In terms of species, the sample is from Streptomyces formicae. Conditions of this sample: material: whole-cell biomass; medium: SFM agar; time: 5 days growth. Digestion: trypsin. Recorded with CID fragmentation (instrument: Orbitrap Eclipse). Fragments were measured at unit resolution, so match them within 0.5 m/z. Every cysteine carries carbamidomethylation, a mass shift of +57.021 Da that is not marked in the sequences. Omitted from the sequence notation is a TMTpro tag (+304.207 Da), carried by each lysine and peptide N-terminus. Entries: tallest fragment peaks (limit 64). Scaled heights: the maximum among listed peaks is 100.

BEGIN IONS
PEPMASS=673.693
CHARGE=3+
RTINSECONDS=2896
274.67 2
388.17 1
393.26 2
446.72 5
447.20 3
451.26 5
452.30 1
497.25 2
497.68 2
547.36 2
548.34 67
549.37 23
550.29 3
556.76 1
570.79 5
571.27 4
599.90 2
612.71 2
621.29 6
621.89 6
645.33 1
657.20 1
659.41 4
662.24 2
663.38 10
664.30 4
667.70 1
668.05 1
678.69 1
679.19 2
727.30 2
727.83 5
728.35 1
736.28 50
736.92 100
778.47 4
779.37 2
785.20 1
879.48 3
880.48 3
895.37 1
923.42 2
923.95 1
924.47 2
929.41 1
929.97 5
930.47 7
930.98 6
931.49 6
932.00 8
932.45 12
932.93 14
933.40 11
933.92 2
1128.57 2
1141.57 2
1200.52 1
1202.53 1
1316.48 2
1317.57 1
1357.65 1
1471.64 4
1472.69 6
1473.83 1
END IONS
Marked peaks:
451.26  y1+
548.34  y2+
274.67  y2++
663.38  y3+
778.47  y4+
879.48  y5+
1357.65  y9+
446.72  b6++
570.79  b8++
621.29  b9++
1471.64  b11+
736.28  b11++
727.30  b11-H2O++
452.30  y1+ isotope
549.37  y2+ isotope
664.30  y3+ isotope
779.37  y4+ isotope
Top hit: RGSGTETFTDDPK (very high, 99%)
Elemental formula: C74[13C]14H141N19[15N]4O30; Theoretical neutral mass: 2018.0566 Da; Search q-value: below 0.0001; From protein: Xaa-Pro dipeptidyl-peptidase C-terminal domain-containing protein (KY5_7108, A0A291QKT7); Residues: 428-440; Residues the ladder does not order: R1-G4, T5-E6, T7-F8